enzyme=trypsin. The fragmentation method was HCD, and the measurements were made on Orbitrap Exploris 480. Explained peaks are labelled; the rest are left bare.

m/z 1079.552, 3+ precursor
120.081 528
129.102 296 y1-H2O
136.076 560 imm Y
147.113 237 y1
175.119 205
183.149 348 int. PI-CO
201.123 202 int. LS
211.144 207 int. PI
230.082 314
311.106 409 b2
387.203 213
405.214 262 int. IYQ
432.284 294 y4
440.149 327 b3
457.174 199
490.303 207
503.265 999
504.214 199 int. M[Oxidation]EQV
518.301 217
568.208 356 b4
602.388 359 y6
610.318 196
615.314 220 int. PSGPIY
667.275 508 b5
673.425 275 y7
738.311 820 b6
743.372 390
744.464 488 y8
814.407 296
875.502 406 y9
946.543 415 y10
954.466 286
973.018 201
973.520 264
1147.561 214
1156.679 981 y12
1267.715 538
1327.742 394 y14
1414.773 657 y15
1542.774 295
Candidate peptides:
* YM[Oxidation]EQVAPSGPIYQAGTLSGNPLAMAAGLATLK, probable
Mods: oxidation on M2 | Chemical formula: C143H230N36O45S2 | Bond coverage: 15 of 31 | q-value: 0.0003 | Residues the ladder does not order: Y1-M2, P7-L17, G19-N20, P21-L22, G27-L28, A29-L31